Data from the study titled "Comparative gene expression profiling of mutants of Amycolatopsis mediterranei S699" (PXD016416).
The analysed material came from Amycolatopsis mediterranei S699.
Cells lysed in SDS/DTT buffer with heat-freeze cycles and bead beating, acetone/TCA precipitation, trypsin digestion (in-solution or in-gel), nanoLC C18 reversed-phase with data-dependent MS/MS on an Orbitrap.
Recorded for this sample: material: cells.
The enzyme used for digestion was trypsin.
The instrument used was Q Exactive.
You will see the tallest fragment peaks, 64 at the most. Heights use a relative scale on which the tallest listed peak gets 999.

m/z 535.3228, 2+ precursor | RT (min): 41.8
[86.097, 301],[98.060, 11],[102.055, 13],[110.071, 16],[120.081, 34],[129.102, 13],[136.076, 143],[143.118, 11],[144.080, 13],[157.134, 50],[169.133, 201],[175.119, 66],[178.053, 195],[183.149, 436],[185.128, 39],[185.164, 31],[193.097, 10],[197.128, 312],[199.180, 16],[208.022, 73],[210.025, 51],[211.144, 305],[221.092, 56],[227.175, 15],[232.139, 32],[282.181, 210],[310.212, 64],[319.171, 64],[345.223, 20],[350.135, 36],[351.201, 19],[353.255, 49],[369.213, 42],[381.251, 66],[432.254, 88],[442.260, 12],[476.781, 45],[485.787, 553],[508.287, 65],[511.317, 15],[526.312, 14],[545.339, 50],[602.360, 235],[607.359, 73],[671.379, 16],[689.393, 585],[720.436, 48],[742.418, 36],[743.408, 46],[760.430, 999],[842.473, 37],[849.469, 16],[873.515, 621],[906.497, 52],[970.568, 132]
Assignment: VPLASGLLSGR (confidence 99%)
Modifications: none
Monoisotopic mass: 1068.6291 Da
Error: +1.8 ppm
Matched intensity: 84%
Bond coverage: 10 of 10
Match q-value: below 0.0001
Annotation:
[86.097, 301] "imm L/I",[98.060, 11] "unknown",[102.055, 13] "unknown",[110.071, 16] "unknown",[120.081, 34] "unknown",[129.102, 13] "unknown",[136.076, 143] "unknown",[143.118, 11] "unknown",[144.080, 13] "unknown",[157.134, 50] "internal LA-CO",[169.133, 201] "a2",[175.119, 66] "y1",[178.053, 195] "unknown",[183.149, 436] "internal PL-CO",[185.128, 39] "internal LA",[185.164, 31] "unknown",[193.097, 10] "unknown",[197.128, 312] "b2",[199.180, 16] "internal LL-CO",[208.022, 73] "unknown",[210.025, 51] "unknown",[211.144, 305] "internal PL",[221.092, 56] "unknown",[227.175, 15] "internal LL",[232.139, 32] "y2",[282.181, 210] "internal PLA",[310.212, 64] "b3",[319.171, 64] "y3",[345.223, 20] "unknown",[350.135, 36] "unknown",[351.201, 19] "unknown",[353.255, 49] "a4",[369.213, 42] "internal PLAS",[381.251, 66] "b4",[432.254, 88] "y4",[442.260, 12] "unknown",[476.781, 45] "y10-H2O++",[485.787, 553] "y10++",[508.287, 65] "unknown",[511.317, 15] "unknown",[526.312, 14] "precursor-H2O++",[545.339, 50] "y5",[602.360, 235] "y6",[607.359, 73] "unknown",[671.379, 16] "y7-H2O",[689.393, 585] "y7",[720.436, 48] "unknown",[742.418, 36] "y8-H2O",[743.408, 46] "y8-NH3",[760.430, 999] "y8",[842.473, 37] "unknown",[849.469, 16] "unknown",[873.515, 621] "y9",[906.497, 52] "unknown",[970.568, 132] "y10"